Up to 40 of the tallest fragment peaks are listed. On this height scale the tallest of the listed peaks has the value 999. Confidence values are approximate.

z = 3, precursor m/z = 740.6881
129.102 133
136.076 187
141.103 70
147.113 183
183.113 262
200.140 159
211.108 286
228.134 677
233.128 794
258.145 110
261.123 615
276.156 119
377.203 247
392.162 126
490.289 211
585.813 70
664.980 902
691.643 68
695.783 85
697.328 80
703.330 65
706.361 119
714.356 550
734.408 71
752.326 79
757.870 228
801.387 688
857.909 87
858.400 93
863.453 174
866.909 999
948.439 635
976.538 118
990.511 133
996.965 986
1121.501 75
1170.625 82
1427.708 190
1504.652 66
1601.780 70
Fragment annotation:
mz,ion
129.102,y1-18
136.076,imm. Y
147.113,y1
200.140,a2
211.108,b2-17
228.134,b2
233.128,internal-PY-28
258.145,y2-18
261.123,internal-PY
276.156,y2
377.203,y3
392.162,internal-PYM
490.289,y4
585.813,y9^2+
664.980,y16^3+
714.356,y11^2+
734.408,y6
757.870,y12^2+
801.387,y13^2+
857.909,y14-18^2+
858.400,y14-17^2+
863.453,y7
866.909,y14^2+
948.439,y15^2+
976.538,y8
996.965,y16^2+
1170.625,y9
1427.708,y11
1601.780,y13
Putative IDs: {"INPYMSSPC(+57.02)H(+57.02)IEMILTEK": 0.90}
PTMs: carbamidomethylation on C9 and carbamidomethylation on H10 | Cleavages seen: 14 of 17 | Protein match: Large ribosomal subunit protein uL22 (RPL17, P18621) | Taxon: Homo sapiens | Order not fixed by the main ion series: I1-N2, P8-C9, M13-I14

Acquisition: Sample species: Homo sapiens. Recorded for this sample: material: cell lysate affinity pull-down. Enzymatic digestion was performed using trypsin. Instrument used: Q Exactive Plus. Fragmentation used: HCD.